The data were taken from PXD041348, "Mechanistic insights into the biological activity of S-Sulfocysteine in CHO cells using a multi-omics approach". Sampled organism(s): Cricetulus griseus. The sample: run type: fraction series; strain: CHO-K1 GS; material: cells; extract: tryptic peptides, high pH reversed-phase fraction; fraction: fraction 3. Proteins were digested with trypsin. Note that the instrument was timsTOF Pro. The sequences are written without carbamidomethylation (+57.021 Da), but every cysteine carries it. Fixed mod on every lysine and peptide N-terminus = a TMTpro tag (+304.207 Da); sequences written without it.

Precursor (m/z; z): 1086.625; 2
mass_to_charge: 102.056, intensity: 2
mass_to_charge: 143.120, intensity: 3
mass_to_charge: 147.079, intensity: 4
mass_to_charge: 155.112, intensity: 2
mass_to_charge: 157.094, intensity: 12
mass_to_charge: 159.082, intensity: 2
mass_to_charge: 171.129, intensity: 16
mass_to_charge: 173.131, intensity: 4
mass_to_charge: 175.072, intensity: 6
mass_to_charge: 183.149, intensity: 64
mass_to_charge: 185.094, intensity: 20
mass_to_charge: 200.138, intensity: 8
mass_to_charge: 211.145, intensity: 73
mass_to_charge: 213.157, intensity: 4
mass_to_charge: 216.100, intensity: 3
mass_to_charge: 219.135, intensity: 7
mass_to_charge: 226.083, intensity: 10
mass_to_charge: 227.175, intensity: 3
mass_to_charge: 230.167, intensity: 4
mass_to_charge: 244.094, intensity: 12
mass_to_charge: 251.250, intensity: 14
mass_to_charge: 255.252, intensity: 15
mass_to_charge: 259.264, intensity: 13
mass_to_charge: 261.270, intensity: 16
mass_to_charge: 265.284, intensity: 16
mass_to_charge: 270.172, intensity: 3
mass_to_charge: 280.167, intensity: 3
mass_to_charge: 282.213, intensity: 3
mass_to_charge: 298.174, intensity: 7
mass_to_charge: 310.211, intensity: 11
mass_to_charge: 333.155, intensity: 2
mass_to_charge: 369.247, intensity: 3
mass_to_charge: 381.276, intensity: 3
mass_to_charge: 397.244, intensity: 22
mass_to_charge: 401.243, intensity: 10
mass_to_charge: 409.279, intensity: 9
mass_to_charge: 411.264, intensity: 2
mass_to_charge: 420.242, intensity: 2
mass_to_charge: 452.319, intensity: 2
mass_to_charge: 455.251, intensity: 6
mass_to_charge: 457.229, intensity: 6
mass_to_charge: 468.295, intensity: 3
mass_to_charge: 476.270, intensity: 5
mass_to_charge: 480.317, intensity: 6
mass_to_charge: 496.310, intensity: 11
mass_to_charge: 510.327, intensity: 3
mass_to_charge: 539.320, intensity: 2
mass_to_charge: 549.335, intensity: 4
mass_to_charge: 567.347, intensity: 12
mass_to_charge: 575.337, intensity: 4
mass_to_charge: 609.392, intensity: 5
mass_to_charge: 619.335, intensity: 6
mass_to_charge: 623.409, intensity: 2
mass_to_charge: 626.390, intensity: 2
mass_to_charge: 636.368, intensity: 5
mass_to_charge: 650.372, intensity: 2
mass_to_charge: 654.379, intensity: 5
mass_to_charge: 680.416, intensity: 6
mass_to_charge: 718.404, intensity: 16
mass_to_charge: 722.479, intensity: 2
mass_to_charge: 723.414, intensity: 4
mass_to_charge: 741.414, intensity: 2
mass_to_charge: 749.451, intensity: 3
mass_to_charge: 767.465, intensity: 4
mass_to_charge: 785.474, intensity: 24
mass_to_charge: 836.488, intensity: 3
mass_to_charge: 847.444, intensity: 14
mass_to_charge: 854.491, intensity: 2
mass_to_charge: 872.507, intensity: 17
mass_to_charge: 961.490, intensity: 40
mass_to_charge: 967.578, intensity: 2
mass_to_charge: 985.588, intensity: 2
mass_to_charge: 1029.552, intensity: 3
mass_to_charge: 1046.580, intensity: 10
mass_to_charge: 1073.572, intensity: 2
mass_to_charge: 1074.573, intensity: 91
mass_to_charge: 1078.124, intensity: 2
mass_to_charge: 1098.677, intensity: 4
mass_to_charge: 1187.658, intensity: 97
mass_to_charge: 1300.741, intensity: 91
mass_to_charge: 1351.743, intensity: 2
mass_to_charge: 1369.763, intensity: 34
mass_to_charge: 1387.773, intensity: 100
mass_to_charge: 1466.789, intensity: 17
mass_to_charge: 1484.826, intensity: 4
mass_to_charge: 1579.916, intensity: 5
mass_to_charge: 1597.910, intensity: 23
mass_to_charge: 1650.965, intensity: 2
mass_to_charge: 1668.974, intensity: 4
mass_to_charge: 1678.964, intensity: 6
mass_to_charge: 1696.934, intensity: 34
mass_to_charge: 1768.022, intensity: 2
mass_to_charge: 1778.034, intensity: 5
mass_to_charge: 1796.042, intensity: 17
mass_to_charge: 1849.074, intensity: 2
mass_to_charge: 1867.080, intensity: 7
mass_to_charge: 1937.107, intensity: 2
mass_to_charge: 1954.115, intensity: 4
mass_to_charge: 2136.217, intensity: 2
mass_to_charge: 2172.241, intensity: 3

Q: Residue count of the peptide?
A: 18 residues.

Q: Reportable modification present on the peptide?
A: Nope.

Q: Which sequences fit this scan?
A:
1. DQAVENILLSPLVVASSL (prob. 0.99)

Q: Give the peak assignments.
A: 102.056 [imm(E)], 175.072 [SS internal], 183.149 [PL-CO internal], 211.145 [PL internal], 219.135 [y2], 226.083 [EN-H2O internal], 227.175 [IL internal], 244.094 [EN internal], 280.167 [LSP-H2O internal], 298.174 [LSP internal], 310.211 [PLV internal], 397.244 [SPLV internal], 409.279 [PLVV internal], 420.242 [b1], 476.270 [y5], 480.317 [PLVVA internal], 567.347 [PLVVAS internal], 575.337 [y6], 619.335 [b3], 718.404 [b4], 767.465 [y8-H2O], 785.474 [y8], 847.444 [b5], 854.491 [y9-H2O], 872.507 [y9], 961.490 [b6], 967.578 [y10-H2O], 985.588 [y10], 1046.580 [a7], 1074.573 [b7], 1098.677 [y11], 1187.658 [b8], 1300.741 [b9], 1369.763 [b10-H2O], 1387.773 [b10], 1484.826 [b11], 1597.910 [b12], 1678.964 [b13-H2O], 1778.034 [b14-H2O], 1796.042 [b14], 1849.074 [b15-H2O], 1867.080 [b15], 1954.115 [b16], 2172.241 [precursor]

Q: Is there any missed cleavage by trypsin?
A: None were missed.

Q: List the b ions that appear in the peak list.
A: b1, b3, b4, b5, b6, b7, b8, b9, b10, b11, b12, b14, b15 and b16.

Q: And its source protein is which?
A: Serpin H1 (Serpinh1, Q9Z1W7), residues 60 to 77 (not unique: other genes encoding it, 1).